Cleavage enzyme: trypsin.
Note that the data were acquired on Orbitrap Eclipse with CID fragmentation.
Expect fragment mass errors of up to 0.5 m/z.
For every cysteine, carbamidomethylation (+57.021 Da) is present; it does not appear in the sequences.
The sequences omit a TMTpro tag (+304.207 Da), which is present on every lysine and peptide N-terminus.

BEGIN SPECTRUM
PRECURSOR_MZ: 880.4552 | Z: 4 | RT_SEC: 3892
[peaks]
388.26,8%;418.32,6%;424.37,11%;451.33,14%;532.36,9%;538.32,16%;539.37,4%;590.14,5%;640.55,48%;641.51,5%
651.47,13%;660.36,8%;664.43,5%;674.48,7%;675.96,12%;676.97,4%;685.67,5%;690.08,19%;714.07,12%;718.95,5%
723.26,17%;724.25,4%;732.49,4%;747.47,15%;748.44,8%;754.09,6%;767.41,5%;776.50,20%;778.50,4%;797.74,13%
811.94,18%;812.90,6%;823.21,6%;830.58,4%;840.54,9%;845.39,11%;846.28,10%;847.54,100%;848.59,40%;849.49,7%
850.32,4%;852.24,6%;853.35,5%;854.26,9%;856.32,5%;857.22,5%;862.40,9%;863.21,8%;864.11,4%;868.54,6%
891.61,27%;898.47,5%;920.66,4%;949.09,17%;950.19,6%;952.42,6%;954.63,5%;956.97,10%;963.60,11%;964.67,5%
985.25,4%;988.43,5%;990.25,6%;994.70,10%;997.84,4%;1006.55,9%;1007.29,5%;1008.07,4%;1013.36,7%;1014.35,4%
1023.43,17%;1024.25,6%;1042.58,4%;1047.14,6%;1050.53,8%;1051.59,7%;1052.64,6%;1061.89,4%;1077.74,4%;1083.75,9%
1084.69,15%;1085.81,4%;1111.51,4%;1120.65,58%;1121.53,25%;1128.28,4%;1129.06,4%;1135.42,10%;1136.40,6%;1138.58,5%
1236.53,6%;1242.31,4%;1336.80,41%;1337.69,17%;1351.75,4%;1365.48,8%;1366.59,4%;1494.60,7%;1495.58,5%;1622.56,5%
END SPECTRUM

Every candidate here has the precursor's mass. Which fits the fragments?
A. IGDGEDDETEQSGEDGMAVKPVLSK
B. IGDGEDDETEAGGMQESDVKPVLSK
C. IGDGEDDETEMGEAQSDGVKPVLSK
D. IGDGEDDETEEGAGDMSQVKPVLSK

Final answer: D, IGDGEDDETEEGAGDMSQVKPVLSK. How many b and y ions does each candidate match? 20 for A, 23 for B, 18 for C and 28 for D.

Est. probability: 0.99
Fragment ions: 418.32 (b(1)) | 424.37 (y(5)^2) | 451.33 (y(1)) | 538.32 (y(2)) | 539.37 (y(2) M+1) | 640.55 (y(6)^2) | 651.47 (y(3)) | 675.96 (y(14)^3) | 690.08 (y(7)^2) | 732.49 (y(4)-H2O) | 776.50 (b(5) or b(12)^2) | 797.74 (y(9)^2) | 811.94 (b(13)^2) | 830.58 (y(5)-NH3) | 840.54 (b(14)^2) | 847.54 (y(5)) | 848.59 (y(5) M+1) | 891.61 (b(6)) | 949.09 (y(12)^2) | 963.60 (b(16)^2) | 988.43 (b(7)-H2O) | 1006.55 (b(7)) | 1077.74 (y(15)^2) | 1120.65 (b(19)^2) | 1135.42 (b(8)) | 1136.40 (b(8) M+1) | 1236.53 (b(9)) | 1336.80 (b(20)^2) | 1494.60 (b(11)) | 1495.58 (b(11) M+1)